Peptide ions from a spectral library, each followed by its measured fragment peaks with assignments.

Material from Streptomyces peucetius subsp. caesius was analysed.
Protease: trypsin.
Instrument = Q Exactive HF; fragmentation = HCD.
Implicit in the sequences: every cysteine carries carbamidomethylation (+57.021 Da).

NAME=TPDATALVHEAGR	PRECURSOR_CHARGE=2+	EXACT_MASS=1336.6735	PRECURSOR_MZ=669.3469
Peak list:
110.072, 0.19 "Imm-H" / 112.087, 0.07 "Imm-R-NH3" / 115.087, 0.06 / 116.071, 0.08 / 120.081, 0.07 / 129.102, 0.19 /
147.113, 0.11 / 153.102, 0.07 / 158.092, 0.10 "y1-NH3" / 167.590, 0.08 / 169.134, 0.21 / 171.113, 0.18 "a2" /
173.128, 0.12 / 175.119, 1.00 "y1" / 197.128, 0.22 / 199.108, 0.11 "b2" / 201.124, 0.17 / 213.087, 0.19 /
229.119, 0.06 / 240.135, 0.06 / 257.162, 0.17 / 280.131, 0.07 / 282.181, 0.08 / 284.125, 0.17 "internal PDA" /
284.172, 0.10 / 296.125, 0.06 "b3-H2O" / 296.198, 0.09 / 298.139, 0.06 / 300.192, 0.07 / 301.519, 0.07 /
303.177, 0.14 "y3" / 312.156, 0.42 / 314.135, 0.14 "b3" / 351.203, 0.07 / 359.265, 0.08 / 367.160, 0.14 "b4-H2O" /
369.219, 0.07 / 379.198, 0.14 / 385.171, 0.11 "b4" / 397.245, 0.15 / 410.276, 0.06 / 425.240, 0.48 /
432.220, 0.12 "y4" / 453.284, 0.37 / 470.310, 0.15 / 474.292, 0.09 / 496.289, 0.07 / 512.783, 0.06 "y10²⁺" /
524.312, 0.17 / 539.245, 0.07 "b6-H2O" / 541.350, 0.71 / 557.257, 0.06 "b6" / 569.281, 0.41 "y5" / 618.817, 0.10 "y12²⁺" /
652.379, 0.71 / 653.373, 0.23 / 660.840, 0.09 / 781.433, 0.29 "y7" / 852.473, 0.25 "y8" / 853.464, 0.11 /
953.521, 0.28 "y9" / 954.511, 0.13 / 1024.548, 0.11 "y10" / 1139.578, 0.13 "y11"
$$$$
Reliability: 99%